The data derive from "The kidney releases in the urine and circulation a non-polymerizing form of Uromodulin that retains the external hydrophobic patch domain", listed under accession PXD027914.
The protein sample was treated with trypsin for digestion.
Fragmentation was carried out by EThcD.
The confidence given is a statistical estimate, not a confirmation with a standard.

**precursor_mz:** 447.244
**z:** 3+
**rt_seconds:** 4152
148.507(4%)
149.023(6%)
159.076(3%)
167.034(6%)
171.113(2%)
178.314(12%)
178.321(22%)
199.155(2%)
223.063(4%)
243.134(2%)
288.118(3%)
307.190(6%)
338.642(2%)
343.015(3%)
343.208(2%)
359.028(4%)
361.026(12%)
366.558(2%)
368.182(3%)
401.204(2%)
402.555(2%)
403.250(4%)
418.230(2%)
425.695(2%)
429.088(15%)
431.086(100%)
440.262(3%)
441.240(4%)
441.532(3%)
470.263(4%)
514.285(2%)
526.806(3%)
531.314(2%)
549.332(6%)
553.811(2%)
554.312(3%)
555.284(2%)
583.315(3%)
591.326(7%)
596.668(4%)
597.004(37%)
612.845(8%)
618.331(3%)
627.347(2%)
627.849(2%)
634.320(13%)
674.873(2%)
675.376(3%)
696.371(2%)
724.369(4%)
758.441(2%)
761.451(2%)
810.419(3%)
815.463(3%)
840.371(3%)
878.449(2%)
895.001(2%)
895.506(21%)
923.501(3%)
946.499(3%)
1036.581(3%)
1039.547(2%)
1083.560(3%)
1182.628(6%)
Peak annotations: 591.326 = y10^2+, 1182.628 = c11, 441.240 = prec-H2O^3+, 470.263 = y8^2+, 946.499 = c9, 1083.560 = c10, 526.806 = y9^2+, 810.419 = z7, 1036.581 = z9, 815.463 = c8, 923.501 = z8, 159.076 = b2, 288.118 = b3, 696.371 = z6, 418.230 = c4, 401.204 = b4, 758.441 = c7, 531.314 = c5, 514.285 = b5
Leading candidate: TGELLNLGMHVR (confident, 99%)
Modified residues: none; Chemical formula: C57H98N18O17S; Theoretical neutral mass: 1338.7078 Da; Matched intensity: 15%; Measured neutral mass: 1338.710 Da; Order not shown by the fragments: T1-G2